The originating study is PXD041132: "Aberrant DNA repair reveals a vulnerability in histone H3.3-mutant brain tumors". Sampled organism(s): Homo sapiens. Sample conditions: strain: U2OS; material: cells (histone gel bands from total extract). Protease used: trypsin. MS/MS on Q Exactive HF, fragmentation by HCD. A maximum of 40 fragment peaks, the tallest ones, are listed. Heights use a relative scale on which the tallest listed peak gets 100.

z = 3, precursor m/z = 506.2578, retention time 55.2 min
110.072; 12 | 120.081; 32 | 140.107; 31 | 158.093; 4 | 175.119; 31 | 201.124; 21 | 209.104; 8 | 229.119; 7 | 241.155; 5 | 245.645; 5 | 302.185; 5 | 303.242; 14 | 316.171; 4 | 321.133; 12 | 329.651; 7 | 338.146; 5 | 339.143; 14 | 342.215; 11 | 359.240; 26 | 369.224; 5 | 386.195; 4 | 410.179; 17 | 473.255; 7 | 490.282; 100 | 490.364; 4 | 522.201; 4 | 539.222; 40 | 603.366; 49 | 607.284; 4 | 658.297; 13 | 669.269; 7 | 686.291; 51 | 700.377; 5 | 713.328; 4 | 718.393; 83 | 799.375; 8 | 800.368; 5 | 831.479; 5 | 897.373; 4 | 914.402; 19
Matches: {"NSHAEFLDIMK[+56.0262]R": "90%"}
Modified residues: propionylation on K11 | Formula: C66H105N19O20S | Monoisotopic mass: 1515.7504 Da | Explained intensity: 87% | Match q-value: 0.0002 | From protein: Deoxyribonuclease TATDN1 (TATDN1, Q6P1N9) | Precursor neutral mass: 1515.752 Da
Labelled peaks:
m/z 110.07: H immonium
m/z 120.08: F immonium
m/z 158.09: y1-NH3
m/z 175.12: y1
m/z 201.12: int LD-CO
m/z 209.10: int HA
m/z 229.12: int LD
m/z 245.65: y3 2+
m/z 302.19: y4 2+
m/z 316.17: int MK[+56.0262]
m/z 321.13: b3-H2O
m/z 338.15: int HAE
m/z 339.14: b3
m/z 342.22: y2-NH3
m/z 359.24: y2
m/z 410.18: b4
m/z 473.26: y3-NH3
m/z 490.28: y3
m/z 539.22: b5
m/z 603.37: y4
m/z 658.30: a6
m/z 669.27: b6-NH3
m/z 686.29: b6
m/z 700.38: y5-H2O
m/z 718.39: y5
m/z 799.38: b7
m/z 831.48: y6
m/z 897.37: b8-NH3
m/z 914.40: b8